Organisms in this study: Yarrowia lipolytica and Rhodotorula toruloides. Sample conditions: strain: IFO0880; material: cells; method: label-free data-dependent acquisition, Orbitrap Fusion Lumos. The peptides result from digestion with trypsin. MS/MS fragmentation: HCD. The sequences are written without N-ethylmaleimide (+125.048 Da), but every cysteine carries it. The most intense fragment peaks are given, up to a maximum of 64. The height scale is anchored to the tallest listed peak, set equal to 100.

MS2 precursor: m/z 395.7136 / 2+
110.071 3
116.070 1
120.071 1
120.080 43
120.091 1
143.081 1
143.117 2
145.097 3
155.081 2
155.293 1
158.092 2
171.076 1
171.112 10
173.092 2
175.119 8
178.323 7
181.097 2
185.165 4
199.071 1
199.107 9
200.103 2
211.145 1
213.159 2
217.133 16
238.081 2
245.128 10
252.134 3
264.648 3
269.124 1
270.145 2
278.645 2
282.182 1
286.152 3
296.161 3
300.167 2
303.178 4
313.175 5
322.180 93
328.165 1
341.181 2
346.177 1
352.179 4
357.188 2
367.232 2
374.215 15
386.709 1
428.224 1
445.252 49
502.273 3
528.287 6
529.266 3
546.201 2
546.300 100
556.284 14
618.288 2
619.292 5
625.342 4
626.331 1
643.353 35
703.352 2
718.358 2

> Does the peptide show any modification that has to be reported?
The answer is no.

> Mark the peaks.
y1 +R at 175.12 | y2 +Q at 303.18 | y3 +A at 374.22 | y4 +A at 445.25 | y5 +T at 546.30 | y6 +P at 643.35 | y6^2 at 322.18 | b2 +FP at 245.13 | b3 +T at 346.18 | y1-17 at 158.09 | y2-17 at 286.15 | y3-17 at 357.19 | y4-17 at 428.22 | y5-18 at 528.29 | y5-18^2 at 264.65 | y6-18 at 625.34 | y6-17 at 626.33 | y6-18^2 at 313.18 | b3-18 at 328.17 | a2 at 217.13 | precursor-18^2 at 386.71 | internal AA at 143.08 | internal TA-28 at 145.10 | internal TA-18 at 155.08 | internal PT-28 at 171.11 | internal TA at 173.09 | internal PT-18 at 181.10 | internal PT at 199.11 | internal AQ at 200.10 | internal PTA-18 at 252.13 | internal PTA at 270.15 | internal PTAA at 341.18 | immonium F at 120.08

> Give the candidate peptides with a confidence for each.
FPTAAQR - confident, 99%

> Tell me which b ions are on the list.
b2 and b3.